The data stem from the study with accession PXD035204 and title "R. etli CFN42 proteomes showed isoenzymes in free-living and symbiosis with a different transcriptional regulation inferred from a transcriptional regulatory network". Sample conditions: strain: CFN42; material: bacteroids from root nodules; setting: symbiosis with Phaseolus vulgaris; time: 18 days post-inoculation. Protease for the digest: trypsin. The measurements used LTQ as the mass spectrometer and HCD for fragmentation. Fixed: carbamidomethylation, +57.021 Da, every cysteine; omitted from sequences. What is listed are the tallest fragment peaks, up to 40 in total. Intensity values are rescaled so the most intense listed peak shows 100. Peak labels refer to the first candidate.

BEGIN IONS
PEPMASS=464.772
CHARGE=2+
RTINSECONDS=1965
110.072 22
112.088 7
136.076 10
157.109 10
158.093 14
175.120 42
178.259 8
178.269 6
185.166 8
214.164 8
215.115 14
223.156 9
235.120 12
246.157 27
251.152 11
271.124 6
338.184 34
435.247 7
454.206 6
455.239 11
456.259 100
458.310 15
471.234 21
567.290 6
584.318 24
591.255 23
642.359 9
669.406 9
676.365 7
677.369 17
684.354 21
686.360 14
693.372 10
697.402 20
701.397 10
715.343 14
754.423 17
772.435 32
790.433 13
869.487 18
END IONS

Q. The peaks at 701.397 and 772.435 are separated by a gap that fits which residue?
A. The spacing comes out at 71.038. That corresponds to alanine (A), residue mass 71.037.

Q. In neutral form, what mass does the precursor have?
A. 927.529 Da. Working: subtract the proton mass 1.00728 from the m/z, then multiply by 2.

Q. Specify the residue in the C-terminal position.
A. Residue: arginine (R).

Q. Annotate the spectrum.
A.
m/z 175.120: y1
m/z 458.310: y4
m/z 701.397: y6
m/z 772.435: y7
m/z 471.234: b4
m/z 584.318: b5
m/z 697.402: b6
m/z 754.423: b7
m/z 157.109: y1-H2O
m/z 158.093: y1-NH3
m/z 215.115: y2-NH3
m/z 454.206: b4-NH3
m/z 567.290: b5-NH3
m/z 669.406: a6
m/z 456.259: prec-NH3^2
m/z 112.088: immonium R-NH3

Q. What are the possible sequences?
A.
* RANEIIGR, probability 99%

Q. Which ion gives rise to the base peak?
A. Assignment for m/z 456.259: prec-NH3^2, i.e. the whole peptide after loss of ammonia.

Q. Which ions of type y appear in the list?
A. y1, y4, y6 and y7.

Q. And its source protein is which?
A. Transcriptional regulator protein, LacI family (RHE_CH02981, Q2K5Y8), residues 234 to 241.

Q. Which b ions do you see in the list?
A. b4, b5, b6 and b7.